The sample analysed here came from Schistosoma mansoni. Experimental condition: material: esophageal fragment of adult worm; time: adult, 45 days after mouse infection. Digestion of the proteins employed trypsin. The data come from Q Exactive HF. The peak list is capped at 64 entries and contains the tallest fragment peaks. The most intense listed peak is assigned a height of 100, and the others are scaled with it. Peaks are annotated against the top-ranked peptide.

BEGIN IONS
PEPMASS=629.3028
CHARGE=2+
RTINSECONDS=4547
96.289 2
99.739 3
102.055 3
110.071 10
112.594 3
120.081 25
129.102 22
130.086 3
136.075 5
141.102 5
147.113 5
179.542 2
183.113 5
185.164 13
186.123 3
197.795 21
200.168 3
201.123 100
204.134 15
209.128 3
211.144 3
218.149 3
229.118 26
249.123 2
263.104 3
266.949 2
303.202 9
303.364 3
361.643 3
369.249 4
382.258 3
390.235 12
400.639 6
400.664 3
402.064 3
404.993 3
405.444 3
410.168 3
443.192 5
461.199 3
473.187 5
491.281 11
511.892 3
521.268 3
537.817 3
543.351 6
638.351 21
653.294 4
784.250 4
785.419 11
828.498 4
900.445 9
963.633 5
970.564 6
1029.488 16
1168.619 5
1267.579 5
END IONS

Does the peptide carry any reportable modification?
No modification to report.

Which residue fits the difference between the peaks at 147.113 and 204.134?
Subtraction gives 57.021, which matches the residue mass of glycine (G) (57.021).

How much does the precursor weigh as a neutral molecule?
By the relation M = (m/z − 1.00728) × 2, M is 1256.591 Da.

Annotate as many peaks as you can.
147.113  y(1) +K
204.134  y(2) +G
303.202  y(3) +V
390.235  y(4) +S
491.281  y(5) +T
638.351  y(6) +F
785.419  y(7) +F
900.445  y(8) +D
1029.488  y(9) +E
229.118  b(2) +DL
473.187  b(4) +ED
129.102  y(1)-H2O
130.086  y(1)-NH3
186.123  y(2)-H2O
201.123  a(2)
249.123  internal-FT
263.104  internal-DF
410.168  internal-DFF
102.055  Imm-E
120.081  Imm-F

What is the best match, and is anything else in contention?
  DLEDFFTSVGK	near certain, 99%

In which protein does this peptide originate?
Putative splicing factor (G4VNH9), residues 119 to 129.

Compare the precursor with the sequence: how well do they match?
The theoretical value, m/z 629.3035, yields a relative error of -1.1 ppm.

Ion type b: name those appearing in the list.
b2 and b4.

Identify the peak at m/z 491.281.
The peak at m/z 491.281 is the ion y(5), which here means the last 5 residues (TSVGK), charge 1+.